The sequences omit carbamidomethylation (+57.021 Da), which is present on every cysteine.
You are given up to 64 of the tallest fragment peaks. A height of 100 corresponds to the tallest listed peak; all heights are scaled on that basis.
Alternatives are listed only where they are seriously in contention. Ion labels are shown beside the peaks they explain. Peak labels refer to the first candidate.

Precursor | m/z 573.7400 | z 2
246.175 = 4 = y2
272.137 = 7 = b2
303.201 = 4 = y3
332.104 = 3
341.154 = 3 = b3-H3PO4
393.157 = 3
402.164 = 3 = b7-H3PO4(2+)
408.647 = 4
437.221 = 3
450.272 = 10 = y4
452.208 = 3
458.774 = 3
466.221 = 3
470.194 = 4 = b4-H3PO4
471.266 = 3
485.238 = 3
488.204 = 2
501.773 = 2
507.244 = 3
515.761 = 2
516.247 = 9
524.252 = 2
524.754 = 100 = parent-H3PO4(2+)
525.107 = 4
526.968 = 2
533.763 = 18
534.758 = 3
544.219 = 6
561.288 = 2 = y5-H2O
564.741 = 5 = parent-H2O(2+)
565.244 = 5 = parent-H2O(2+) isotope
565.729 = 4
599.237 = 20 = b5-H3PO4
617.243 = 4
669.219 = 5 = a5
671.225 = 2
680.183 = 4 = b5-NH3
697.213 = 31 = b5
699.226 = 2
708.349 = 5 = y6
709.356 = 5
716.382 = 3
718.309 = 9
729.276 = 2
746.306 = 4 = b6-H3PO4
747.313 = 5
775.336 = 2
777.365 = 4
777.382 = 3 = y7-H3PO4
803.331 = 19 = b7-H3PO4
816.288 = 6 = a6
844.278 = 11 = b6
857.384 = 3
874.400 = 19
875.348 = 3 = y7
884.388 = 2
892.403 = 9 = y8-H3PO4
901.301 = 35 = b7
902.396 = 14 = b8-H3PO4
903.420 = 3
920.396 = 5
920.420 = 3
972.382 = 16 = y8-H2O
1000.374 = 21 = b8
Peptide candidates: {"RDS[+79.9663]EEFGVK": 0.99}
Monoisotopic mass: 1145.4754 Da | Error: -8.7 ppm | Explained intensity: 69% | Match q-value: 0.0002 | Source protein: Tight junction protein ZO-3 (TJP3, O95049) | Location: 201-209 | Organism: Homo sapiens | Precursor neutral mass: 1145.465 Da | Order not fixed by the main ion series: R1-D2

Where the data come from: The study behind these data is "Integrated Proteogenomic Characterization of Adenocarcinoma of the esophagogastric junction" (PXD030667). The sample under study is from Homo sapiens. Cleaved with trypsin. What were the spectra measured on? autoflex.